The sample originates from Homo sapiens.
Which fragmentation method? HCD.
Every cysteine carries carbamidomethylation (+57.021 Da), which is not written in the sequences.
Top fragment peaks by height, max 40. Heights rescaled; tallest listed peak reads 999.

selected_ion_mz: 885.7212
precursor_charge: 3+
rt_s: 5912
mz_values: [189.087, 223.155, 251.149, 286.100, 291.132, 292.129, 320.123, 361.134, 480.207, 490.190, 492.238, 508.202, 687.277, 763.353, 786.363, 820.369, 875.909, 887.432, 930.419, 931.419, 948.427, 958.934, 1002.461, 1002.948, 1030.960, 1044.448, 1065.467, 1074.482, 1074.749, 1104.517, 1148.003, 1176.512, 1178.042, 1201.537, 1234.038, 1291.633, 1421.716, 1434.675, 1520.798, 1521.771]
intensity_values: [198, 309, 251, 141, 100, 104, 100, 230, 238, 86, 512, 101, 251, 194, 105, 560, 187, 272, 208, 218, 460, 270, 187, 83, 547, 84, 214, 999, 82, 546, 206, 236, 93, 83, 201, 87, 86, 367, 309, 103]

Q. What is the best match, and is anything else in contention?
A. STDGFSGSGGSGSHGSSVGVQGGVDWMR - 0.99

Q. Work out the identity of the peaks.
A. b2 (189.09); b3-H2O (286.10); int(GFS) (292.13); int(DGF) (320.12); b4 (361.13); a5 (480.21); b5-H2O (490.19); y3 (492.24); b5 (508.20); y6 (763.35); y15 2+ (786.36); y7 (820.37); y19 2+ (930.42); y8-NH3 (931.42); y8 (948.43); y20 2+ (958.93); y21 2+ (1002.46); y22 2+ (1030.96); y23-H2O 2+ (1065.47); y23 2+ (1074.48); y10 (1104.52); y24 2+ (1148.00); y25 2+ (1176.51); y26 2+ (1234.04); y14 (1434.68)

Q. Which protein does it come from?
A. Protein phosphatase EYA3 (EYA3, Q99504), residues 386 to 413.

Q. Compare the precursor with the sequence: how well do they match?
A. The calculated m/z comes out at 885.7211, for an error of +0.1 ppm.